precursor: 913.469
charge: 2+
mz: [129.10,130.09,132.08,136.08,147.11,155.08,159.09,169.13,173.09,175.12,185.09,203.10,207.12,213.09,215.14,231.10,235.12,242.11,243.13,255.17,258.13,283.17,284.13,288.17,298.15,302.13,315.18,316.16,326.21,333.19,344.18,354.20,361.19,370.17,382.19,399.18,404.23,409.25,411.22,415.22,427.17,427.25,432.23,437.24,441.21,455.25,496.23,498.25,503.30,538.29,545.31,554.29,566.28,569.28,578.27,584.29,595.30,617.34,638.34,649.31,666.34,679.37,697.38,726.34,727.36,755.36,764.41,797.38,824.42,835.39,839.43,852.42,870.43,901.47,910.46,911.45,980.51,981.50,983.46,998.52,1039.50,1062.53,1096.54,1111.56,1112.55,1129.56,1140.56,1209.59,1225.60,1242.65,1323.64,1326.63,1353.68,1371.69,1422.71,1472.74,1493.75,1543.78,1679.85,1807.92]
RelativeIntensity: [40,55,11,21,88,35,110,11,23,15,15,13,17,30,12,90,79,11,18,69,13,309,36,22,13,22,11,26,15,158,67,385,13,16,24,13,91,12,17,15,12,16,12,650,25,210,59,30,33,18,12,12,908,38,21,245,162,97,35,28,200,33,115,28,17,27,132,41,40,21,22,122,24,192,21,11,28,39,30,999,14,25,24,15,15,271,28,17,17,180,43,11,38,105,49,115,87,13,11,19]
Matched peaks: no assignments
Ranked matches: no reliable match
Neutral mass: 1824.923 Da

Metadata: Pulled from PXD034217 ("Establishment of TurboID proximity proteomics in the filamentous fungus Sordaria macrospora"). Organism(s): Sordaria macrospora. The sample: material: mycelium; medium: Sordaria Westergaard's medium with 50 nM biotin and 40 mg/L arginine; time: 4 days growth; treatment: biotin boost 10 µM, 30 min; extract: biotin affinity purification (Strep-Tactin). The enzyme used for digestion was trypsin. Source instrument: Q Exactive HF. These are deconvoluted peaks, so an ion of higher charge, the precursor included, can appear at its 1+ m/z.